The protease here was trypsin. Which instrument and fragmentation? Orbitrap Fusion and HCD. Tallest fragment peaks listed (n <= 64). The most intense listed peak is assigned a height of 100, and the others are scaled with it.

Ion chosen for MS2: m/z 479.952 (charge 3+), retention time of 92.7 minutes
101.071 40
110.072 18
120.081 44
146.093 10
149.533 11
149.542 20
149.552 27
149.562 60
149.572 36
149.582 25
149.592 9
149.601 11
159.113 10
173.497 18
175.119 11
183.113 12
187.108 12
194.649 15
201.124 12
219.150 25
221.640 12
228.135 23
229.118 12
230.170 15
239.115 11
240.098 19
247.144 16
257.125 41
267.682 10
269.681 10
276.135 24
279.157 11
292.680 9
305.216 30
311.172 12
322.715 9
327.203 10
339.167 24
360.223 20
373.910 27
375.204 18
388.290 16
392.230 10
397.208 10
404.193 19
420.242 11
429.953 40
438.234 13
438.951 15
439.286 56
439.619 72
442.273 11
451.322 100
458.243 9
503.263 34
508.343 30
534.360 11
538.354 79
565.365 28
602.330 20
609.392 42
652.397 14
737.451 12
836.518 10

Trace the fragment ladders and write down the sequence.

Precursor m/z 479.952 at 3+ works out to 1436.834 Da neutral mass.

y ladder, starting at 19.018 for water plus a proton, read from the C-terminus:
y1 451.322: +432.304 = K(+304.21)
y2 538.354: +87.032 = S
y3 609.392: +71.038 = A
y4 737.451: +128.059 = Q
y5 836.518: +99.067 = V
The whole peptide (MH+) lies 601.32 above the last y ion, matching a gap that this step does not resolve

The b ladder begins at 1.007 (a proton) and is read from the N-terminus:
b2 247.144: +246.137 = a gap, perhaps F + V
b3 375.204: +128.060 = Q
b4 503.263: +128.059 = Q
b5 602.330: +99.067 = V

What the steps support is [246.137 Da]QQVVQASK[TMTpro]; they leave the rest open.

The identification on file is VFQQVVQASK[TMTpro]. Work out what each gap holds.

246.137: VF, 246.137 by calculation
Whole peptide: calculated 1436.831 Da, measured 1436.834.

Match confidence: 99%
Assignments: immonium Q at 101.071 | immonium F at 120.081 | a2 at 219.150 | b2 at 247.144 | y2²⁺ at 269.681 | intact tag at 305.216 | QVV internal at 327.203 | y4-H2O²⁺ at 360.223 | b3 at 375.204 | FQQ internal at 404.193 | y1 at 451.322 | b4 at 503.263 | y2 at 538.354 | b5 at 602.330 | y3 at 609.392 | y4 at 737.451 | y5 at 836.518